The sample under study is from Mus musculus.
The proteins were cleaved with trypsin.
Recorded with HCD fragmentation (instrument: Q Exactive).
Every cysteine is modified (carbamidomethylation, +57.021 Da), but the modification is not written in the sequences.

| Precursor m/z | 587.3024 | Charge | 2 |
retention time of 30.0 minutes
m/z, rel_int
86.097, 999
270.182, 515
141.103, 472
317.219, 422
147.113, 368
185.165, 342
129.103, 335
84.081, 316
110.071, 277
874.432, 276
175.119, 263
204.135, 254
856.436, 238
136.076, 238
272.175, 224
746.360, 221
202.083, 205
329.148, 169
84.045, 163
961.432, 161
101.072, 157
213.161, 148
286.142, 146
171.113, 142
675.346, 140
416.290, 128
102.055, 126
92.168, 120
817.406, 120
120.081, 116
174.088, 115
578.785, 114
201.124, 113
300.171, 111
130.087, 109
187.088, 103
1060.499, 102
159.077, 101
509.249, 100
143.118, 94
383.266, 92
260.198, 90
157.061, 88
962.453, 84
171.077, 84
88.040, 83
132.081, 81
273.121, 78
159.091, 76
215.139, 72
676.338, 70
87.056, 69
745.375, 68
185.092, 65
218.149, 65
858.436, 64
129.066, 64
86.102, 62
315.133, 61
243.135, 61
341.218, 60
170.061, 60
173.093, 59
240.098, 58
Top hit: LWEEQQAAAK
Conf.: near certain, 99%
Mods: none
Molecular formula: C52H80N14O17
Calculated monoisotopic mass: 1172.5826 Da
Bonds covered: 5 of 9
Protein's organism: Mus musculus
Observed mass: 1172.590 Da
Ion assignments:
ion	m/z
immonium E-H2O	84.05
immonium K-NH3	84.08
immonium L/I	86.10
immonium Q	101.07
immonium E	102.06
y1-H2O	129.10
y1-NH3	130.09
y1	147.11
immonium W	159.09
y2-NH3	201.12
y2	218.15
a2	272.18
b2	300.17
precursor-NH3 2+	578.79
y7	745.38
y8	874.43
y9	1060.50